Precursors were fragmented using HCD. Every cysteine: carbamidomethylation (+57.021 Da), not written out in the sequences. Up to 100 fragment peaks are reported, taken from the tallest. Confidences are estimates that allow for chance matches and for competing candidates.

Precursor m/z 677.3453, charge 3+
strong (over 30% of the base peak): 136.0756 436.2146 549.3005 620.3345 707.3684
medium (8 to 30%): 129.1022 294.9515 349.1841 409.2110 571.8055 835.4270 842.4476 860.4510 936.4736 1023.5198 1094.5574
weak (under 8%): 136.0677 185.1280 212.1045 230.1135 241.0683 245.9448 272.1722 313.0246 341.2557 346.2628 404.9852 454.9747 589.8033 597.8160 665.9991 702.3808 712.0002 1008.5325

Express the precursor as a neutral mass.
That works out to 2029.014 Da: (m/z − 1.00728) × 3.

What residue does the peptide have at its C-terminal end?
Arginine, i.e. R.

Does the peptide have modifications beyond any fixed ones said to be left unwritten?
No, none.

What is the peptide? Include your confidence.
1. KLVTEMGTYATQSALSSSR	99%

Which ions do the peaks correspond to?
- 136.08: imm Y
- 185.13: int. AL
- 212.10: int. TQ-H2O
- 230.11: int. TQ
- 341.26: b3
- 349.18: y3
- 409.21: y8-H2O²⁺
- 436.21: y4
- 549.30: y5
- 620.33: y6
- 702.38: b6
- 707.37: y7
- 835.43: y8
- 842.45: b8-H2O
- 860.45: b8
- 936.47: y9
- 1023.52: b9
- 1094.56: b10

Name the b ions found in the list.
b3, b6, b8, b9 and b10.